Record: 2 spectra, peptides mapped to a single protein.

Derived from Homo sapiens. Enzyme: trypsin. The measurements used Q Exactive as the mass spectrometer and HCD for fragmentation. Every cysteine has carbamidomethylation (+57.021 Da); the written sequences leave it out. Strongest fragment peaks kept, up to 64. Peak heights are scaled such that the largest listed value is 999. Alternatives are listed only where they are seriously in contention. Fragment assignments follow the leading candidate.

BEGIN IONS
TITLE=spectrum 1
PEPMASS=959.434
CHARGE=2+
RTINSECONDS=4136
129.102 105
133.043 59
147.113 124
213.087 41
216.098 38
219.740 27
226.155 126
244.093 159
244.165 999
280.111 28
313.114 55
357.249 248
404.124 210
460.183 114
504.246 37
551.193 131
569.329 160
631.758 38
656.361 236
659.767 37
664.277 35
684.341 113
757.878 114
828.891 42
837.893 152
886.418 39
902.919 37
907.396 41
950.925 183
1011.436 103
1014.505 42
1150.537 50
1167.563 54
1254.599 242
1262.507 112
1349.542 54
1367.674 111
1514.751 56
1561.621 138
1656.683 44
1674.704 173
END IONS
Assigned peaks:
147.11 → y1 +K
244.17 → y2 +P
357.25 → y3 +L
569.33 → y5 +PD
656.36 → y6 +S
886.42 → y8 +DD
1014.51 → y9 +K
1167.56 → y10 +H(ox)
1254.60 → y11 +S
1367.67 → y12 +L
684.34 → y12^2
1514.75 → y13 +F
757.88 → y13^2
837.89 → y14^2 +C
244.09 → b2 +NE
404.12 → b3 +C
551.19 → b4 +F
664.28 → b5 +L
1262.51 → b10
631.76 → b10^2
1349.54 → b11 +S
1561.62 → b13 +PD
1674.70 → b14 +L
129.10 → y1-H2O
226.16 → y2-H2O
1150.54 → y10-NH3
828.89 → y14-H2O^2
1656.68 → b14-H2O
216.10 → a2
950.93 → parent-NH3^2
213.09 → PD internal
133.04 → Imm-C(cam)
ID: NECFLSH(ox)KDDSPDLPK
ID confidence: 90%

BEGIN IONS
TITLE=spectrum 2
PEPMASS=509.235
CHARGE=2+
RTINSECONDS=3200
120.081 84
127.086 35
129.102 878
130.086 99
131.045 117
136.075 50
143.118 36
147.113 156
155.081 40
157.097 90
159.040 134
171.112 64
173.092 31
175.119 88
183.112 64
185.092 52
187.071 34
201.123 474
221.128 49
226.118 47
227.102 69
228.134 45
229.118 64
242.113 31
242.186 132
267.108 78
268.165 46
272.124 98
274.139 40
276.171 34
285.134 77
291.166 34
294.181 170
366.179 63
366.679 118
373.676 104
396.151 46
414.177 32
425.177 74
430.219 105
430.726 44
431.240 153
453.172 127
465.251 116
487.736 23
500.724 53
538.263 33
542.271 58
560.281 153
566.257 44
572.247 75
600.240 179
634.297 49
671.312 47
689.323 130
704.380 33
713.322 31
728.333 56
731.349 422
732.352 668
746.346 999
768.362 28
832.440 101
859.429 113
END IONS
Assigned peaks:
147.11 → y1 +K
294.18 → y2 +F
431.24 → y3 +H
560.28 → y4 +E
689.32 → y5 +E
746.35 → y6 +G
373.68 → y6^2
859.43 → y7 +L
430.22 → y7^2
159.04 → b1 +(carb)-D
272.12 → b2 +L
129.10 → y1-H2O
130.09 → y1-NH3
276.17 → y2-H2O
542.27 → y4-H2O
671.31 → y5-H2O
728.33 → y6-H2O
131.05 → a1
500.72 → parent-NH3^2
396.15 → EEH internal
414.18 → EHF internal
453.17 → GEEH internal
120.08 → Imm-F
ID: (carb)-DLGEEHFK
ID confidence: 90%

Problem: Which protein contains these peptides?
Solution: Albumin (ALB, P02769, Bos taurus).

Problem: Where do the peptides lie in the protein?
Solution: DLGEEHFK (37-44), NECFLSHKDDSPDLPK (123-138).

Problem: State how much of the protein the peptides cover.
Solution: Out of 607 residues, 24; that is 4%.